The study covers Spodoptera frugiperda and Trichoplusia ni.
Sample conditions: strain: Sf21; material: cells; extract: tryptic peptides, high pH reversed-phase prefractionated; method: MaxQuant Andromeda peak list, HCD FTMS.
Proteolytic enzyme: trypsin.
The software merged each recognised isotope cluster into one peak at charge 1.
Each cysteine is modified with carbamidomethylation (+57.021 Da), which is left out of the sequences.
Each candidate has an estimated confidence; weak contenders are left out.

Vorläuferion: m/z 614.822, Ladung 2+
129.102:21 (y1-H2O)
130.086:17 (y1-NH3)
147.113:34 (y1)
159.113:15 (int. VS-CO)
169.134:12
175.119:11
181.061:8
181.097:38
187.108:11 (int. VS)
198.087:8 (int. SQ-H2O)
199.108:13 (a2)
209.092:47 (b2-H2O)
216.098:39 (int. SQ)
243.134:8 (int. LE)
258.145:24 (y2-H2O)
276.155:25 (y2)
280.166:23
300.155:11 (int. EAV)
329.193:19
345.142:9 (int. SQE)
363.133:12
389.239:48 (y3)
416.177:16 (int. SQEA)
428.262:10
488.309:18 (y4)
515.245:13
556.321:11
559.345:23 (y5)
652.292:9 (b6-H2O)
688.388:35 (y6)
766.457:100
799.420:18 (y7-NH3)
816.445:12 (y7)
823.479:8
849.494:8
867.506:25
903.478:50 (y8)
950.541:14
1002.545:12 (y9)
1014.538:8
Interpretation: EPVSQEAVLEK
How sure: confident
Modified residues: none; Calculated monoisotopic mass: 1227.6347 Da; Bond coverage: 9 of 10; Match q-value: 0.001; Neutral mass: 1227.629 Da; Order not shown by the fragments: E1-P2